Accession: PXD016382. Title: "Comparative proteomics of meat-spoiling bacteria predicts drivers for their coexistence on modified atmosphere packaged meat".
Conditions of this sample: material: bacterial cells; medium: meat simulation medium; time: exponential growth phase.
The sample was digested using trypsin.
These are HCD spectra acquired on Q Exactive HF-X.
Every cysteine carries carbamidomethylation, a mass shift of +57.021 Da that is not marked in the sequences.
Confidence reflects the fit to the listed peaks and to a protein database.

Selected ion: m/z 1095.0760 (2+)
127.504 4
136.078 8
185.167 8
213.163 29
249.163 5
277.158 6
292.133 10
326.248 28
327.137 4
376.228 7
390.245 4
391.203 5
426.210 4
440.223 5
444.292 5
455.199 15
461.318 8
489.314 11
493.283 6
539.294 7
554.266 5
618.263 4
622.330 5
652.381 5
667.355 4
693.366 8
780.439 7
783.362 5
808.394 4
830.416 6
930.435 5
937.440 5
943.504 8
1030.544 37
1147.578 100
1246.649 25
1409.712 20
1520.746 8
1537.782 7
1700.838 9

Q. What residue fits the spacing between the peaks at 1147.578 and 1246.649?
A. Taking the difference yields 99.071, in agreement with valine (V), residue mass 99.068.

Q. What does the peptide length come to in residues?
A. 18 residues.

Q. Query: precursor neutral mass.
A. M = (m/z − 1.00728) × 2 = 2188.137 Da.

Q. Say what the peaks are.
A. 136.078 is Imm-Y | 185.167 is a2 | 213.163 is b2 | 249.163 is internal LY-CO | 277.158 is internal LY | 292.133 is internal YQ | 326.248 is b3 | 327.137 is internal YY | 390.245 is internal LLY | 391.203 is internal QYV | 440.223 is internal LYY | 455.199 is internal YYQ | 461.318 is a4 | 489.314 is b4 | 493.283 is y4 | 554.266 is internal YQYV | 618.263 is internal YYQY | 622.330 is y5 | 652.381 is b5 | 693.366 is y6 | 780.439 is b6 | 808.394 is y7 | 937.440 is y8 | 943.504 is b7 | 1147.578 is y10 | 1246.649 is y11 | 1409.712 is y12 | 1520.746 is y13-NH3 | 1537.782 is y13 | 1700.838 is y14

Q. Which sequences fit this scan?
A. VLLYYQYVPIEDAEQFAK
Probability: 99%